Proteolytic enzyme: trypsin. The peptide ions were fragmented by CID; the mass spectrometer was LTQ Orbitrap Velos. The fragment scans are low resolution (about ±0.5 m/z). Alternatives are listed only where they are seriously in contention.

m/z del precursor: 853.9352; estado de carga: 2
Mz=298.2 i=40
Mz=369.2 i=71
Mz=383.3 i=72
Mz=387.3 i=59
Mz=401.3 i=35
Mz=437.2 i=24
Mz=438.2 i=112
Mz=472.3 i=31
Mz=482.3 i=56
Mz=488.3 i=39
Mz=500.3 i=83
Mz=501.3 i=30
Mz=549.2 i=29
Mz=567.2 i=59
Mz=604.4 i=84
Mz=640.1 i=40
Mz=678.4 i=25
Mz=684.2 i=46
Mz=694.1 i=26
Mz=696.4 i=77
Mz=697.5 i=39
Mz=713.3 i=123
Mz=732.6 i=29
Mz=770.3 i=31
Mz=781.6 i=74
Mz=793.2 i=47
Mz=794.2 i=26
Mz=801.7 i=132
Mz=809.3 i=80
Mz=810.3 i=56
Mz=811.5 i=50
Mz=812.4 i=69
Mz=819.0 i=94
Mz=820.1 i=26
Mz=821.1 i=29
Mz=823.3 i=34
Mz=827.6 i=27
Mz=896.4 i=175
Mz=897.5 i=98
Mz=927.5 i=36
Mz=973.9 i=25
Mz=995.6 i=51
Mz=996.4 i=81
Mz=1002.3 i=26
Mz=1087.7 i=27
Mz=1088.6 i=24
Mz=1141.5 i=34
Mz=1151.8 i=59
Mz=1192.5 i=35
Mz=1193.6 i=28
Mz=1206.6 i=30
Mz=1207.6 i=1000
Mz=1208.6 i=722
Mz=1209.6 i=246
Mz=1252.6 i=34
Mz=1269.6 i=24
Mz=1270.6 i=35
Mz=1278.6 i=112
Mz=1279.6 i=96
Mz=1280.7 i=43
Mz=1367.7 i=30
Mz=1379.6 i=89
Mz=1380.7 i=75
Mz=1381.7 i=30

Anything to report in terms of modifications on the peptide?
Yes, record a heavy SILAC label on K16.

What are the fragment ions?
  401.3 a4
  438.2 y4
  472.3 a5
  482.3 b5-H2O
  500.3 b5
  501.3 b5 isotope
  549.2 y5-H2O
  567.2 y5
  604.4 y11^2
  678.4 y6-H2O
  684.2 a7
  696.4 y6
  697.5 y6 isotope
  809.3 y7
  896.4 y8
  897.5 y8 isotope
  995.6 y9
  1207.6 y11
  1208.6 y11 isotope
  1269.6 b12
  1278.6 y12
  1279.6 y12 isotope
  1379.6 y13
  1380.7 y13 isotope

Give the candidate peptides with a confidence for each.
IDVTAPDVSIEEPEGK(+8)
Probability correct: 0.99

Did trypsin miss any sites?
None were missed.

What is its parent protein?
Neuroblast differentiation-associated protein AHNAK (AHNAK, Q09666), residues 785 to 800.

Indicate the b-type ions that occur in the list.
b5 and b12.

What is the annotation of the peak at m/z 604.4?
m/z 604.4 is assigned as y11^2, that is, the last 11 residues (PDVSIEEPEGK), charge 2+.